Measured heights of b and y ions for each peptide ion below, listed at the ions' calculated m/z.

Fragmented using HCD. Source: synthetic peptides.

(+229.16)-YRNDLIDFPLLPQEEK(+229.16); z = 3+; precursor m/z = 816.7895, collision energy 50
275.171 7% b2 2+,
332.192 7% b3 2+,
376.276 44% y1,
389.706 100% b4 2+,
393.234 10% b1,
446.248 13% b5 2+,
502.790 10% b6 2+,
505.318 24% y2,
549.335 5% b2,
560.303 57% b7 2+,
633.838 3% b8 2+,
634.361 17% y3,
663.378 4% b3,
682.364 2% b9 2+,
778.405 40% b4,
859.472 13% y5,
891.489 13% b5,
893.495 3% y13 2+,
972.556 2% y6,
1004.573 5% b6,
1119.600 35% b7,
1266.668 2% b8

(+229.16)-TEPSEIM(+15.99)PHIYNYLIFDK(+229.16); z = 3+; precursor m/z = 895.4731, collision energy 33
331.218 7% b1,
376.276 83% y1,
460.260 36% b2,
491.303 30% y2,
557.313 1% b3,
634.313 100% b9 2+,
638.371 82% y3,
644.345 5% b4,
690.855 50% b10 2+,
709.400 1% y9 2+,
751.455 64% y4,
772.387 28% b11 2+,
773.388 49% b5,
777.930 5% y10 2+,
826.456 33% y11 2+,
829.408 37% b12 2+,
864.539 47% y5,
886.472 39% b6,
899.974 3% y12 2+,
910.940 41% b13 2+,
956.516 2% y13 2+,
967.482 22% b14 2+,
1024.024 10% b15 2+,
1027.603 24% y6,
1033.507 51% b7,
1113.079 6% y16 2+,
1141.646 26% y7,
1155.072 4% b17 2+,
1304.709 48% y8,
1417.793 13% y9,
1554.852 2% y10,
1651.905 2% y11

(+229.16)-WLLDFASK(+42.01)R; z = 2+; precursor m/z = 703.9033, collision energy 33
175.119 34% y1,
345.224 4% y2,
416.250 45% b1,
432.257 4% y3,
503.294 6% y4,
529.334 28% b2,
642.418 15% b3,
650.362 100% y5,
757.445 80% b4,
765.389 15% y6,
878.473 17% y7,
904.513 8% b5,
975.550 12% b6,
991.557 24% y8,
1062.582 7% b7,
1232.688 5% b8

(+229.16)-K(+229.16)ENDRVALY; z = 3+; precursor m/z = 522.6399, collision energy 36
182.081 45% y1,
294.218 15% b1 2+,
295.165 19% y2,
358.739 23% b2 2+,
415.760 24% b3 2+,
473.274 100% b4 2+,
551.324 11% b5 2+,
600.859 23% b6 2+,
621.372 61% y5,
636.377 40% b7 2+,
692.919 19% b8 2+,
736.399 6% y6,
850.442 26% y7,
945.541 6% b4,
979.484 19% y8

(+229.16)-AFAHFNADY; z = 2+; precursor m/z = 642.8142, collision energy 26
182.081 3% y1,
297.108 4% y2,
301.207 2% b1,
328.690 33% b4 2+,
368.145 2% y3,
402.224 21% b5 2+,
448.276 5% b2,
459.245 78% b6 2+,
482.188 3% y4,
494.764 50% b7 2+,
519.313 28% b3,
552.277 100% b8 2+,
629.257 3% y5,
656.372 44% b4,
766.315 3% y6,
803.440 16% b5,
917.483 2% b6

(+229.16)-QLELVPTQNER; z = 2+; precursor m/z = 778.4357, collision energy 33
175.119 49% y1,
304.162 5% y2,
358.229 91% b1,
418.204 3% y3,
471.313 33% b2,
546.263 4% y4,
600.355 59% b3,
647.311 3% y5,
713.440 65% b4,
744.363 76% y6,
812.508 100% b5,
843.432 21% y7,
956.516 24% y8,
1010.608 4% b7,
1085.559 19% y9,
1198.643 23% y10,
1381.752 5% b10

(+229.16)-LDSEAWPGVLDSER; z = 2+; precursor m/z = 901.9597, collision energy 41
175.119 74% y1,
304.162 7% y2,
343.254 25% b1,
391.194 100% y3,
458.281 61% b2,
506.221 10% y4,
545.313 19% b3,
619.305 7% y5,
674.356 80% b4,
718.373 7% y6,
745.393 81% b5,
775.394 7% y7,
872.447 39% y8,
931.472 26% b6,
1028.525 1% b7,
1058.526 7% y9,
1085.547 7% b8,
1129.564 14% y10,
1184.615 1% b9,
1258.606 3% y11,
1345.638 19% y12,
1460.665 5% y13

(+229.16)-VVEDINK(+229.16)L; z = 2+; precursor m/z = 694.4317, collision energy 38
489.360 21% y2,
557.350 28% b3,
603.403 37% y3,
628.884 21% b7 2+,
672.377 100% b4,
716.487 50% y4,
785.461 18% b5,
831.514 26% y5,
899.504 14% b6

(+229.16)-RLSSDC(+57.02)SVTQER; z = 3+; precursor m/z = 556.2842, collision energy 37
175.119 39% y1,
193.639 6% b1 2+,
250.181 2% b2 2+,
267.138 1% y4 2+,
293.697 3% b3 2+,
304.162 6% y2,
337.213 3% b4 2+,
386.271 2% b1,
394.727 100% b5 2+,
432.220 11% y3,
440.203 1% y7 2+,
474.742 11% b6 2+,
518.258 27% b7 2+,
533.268 51% y4,
567.792 14% b8 2+,
618.316 12% b9 2+,
632.336 23% y5,
682.346 8% b10 2+,
719.368 28% y6,
746.867 9% b11 2+,
788.446 7% b5,
879.399 38% y7,
994.426 4% y8,
1035.509 5% b7,
1081.458 3% y9,
1134.578 1% b8,
1168.490 2% y10,
1235.625 1% b9,
1281.574 2% y11